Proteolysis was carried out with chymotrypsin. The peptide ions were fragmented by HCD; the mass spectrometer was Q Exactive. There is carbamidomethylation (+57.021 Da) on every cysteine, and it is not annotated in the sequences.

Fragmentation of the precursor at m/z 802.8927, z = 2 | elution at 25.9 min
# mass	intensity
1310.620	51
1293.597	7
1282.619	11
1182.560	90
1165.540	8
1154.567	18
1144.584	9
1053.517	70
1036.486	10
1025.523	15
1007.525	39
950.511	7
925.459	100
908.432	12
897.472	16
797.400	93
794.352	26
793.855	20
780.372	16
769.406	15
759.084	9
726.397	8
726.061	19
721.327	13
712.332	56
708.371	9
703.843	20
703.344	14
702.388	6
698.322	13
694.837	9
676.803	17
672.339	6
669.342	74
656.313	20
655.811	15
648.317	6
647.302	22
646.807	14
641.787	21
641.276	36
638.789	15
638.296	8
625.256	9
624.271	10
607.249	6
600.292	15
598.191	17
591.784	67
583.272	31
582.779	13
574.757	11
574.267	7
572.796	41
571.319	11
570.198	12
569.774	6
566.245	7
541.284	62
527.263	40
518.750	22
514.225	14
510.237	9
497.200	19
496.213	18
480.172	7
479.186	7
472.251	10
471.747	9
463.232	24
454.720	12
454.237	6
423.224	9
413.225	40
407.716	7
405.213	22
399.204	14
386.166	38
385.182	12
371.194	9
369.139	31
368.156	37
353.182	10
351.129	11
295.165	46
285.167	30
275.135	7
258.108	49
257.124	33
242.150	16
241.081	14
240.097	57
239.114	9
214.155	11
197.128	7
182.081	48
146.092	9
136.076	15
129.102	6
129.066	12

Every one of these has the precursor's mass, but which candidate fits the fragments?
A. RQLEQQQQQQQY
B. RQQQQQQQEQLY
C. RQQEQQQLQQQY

Candidate B, RQQQQQQQEQLY.

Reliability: very high
Annotation:
ion	m/z
Y immonium	136.076
y1	182.081
internal QL-CO	214.155
internal QE-H2O	240.097
internal QL	242.150
internal QQ	257.124
internal QE	258.108
b2	285.167
y2	295.165
internal EQL-H2O	353.182
internal QQE-H2O	368.156
internal EQL	371.194
internal QQQ	385.182
internal QQE	386.166
b6++	399.204
y3-H2O	405.213
b3	413.225
y3	423.224
b7-NH3++	454.720
b7++	463.232
internal QQQE	514.225
b8-NH3++	518.750
b8++	527.263
b4	541.284
b9-H2O++	582.779
b9-NH3++	583.272
b9++	591.784
b10-H2O++	646.807
b10-NH3++	647.302
b10++	655.811
b10++ M+1	656.313
b5	669.342
b11-H2O++	703.344
b11-NH3++	703.843
a6	769.406
b6-NH3	780.372
b6	797.400
b7-NH3	908.432
b7	925.459
a8	1025.523
b8-NH3	1036.486
b8	1053.517
a9	1154.567
b9-NH3	1165.540
b9	1182.560
a10	1282.619
b10-NH3	1293.597
b10	1310.620